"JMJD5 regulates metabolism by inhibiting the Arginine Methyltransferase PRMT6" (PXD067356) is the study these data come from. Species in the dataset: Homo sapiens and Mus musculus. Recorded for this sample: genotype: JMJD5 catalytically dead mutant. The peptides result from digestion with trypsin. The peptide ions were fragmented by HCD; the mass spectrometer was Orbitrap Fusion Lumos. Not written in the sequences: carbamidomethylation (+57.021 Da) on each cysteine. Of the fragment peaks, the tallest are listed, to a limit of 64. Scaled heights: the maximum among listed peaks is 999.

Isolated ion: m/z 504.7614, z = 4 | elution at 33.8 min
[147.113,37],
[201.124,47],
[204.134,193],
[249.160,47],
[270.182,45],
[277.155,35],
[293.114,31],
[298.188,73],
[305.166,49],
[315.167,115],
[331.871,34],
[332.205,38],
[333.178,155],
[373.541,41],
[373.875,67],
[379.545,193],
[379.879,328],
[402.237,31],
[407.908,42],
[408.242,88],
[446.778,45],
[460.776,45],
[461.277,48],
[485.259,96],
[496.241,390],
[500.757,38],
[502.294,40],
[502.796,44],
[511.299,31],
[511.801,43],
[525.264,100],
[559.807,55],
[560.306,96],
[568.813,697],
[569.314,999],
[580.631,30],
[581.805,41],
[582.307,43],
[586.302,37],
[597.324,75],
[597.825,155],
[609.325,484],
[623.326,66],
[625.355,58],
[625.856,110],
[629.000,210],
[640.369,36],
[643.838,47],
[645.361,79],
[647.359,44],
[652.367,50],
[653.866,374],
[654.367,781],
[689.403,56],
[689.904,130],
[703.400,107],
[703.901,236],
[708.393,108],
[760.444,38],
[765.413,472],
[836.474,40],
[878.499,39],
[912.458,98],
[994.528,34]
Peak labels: {"147.113": "y1", "912.458": "y7", "525.264": "y8++", "581.805": "y9++", "629.000": "y15+++", "582.307": "y9++ M+1"}
Proposed peptide: MPRNNQLLHFAFREDK (90%)
Formula: C89H138N28O24S; Theoretical neutral mass: 2015.0159 Da; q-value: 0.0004; Source protein: Protein rogdi homolog (ROGDI, Q9GZN7); Taxon: Homo sapiens; Neutral mass: 2015.016 Da; Stretches of unproven order: P2-L7, F10-D15
Another precursor seems to contribute: RGRDKPPLTDIGVLYEGK, 4+, precursor 504.28. Ions: y2 204.134, y3 333.178, b4 485.259, y4 496.241, y5 609.325, y6 708.393, y7 765.413, y8 878.499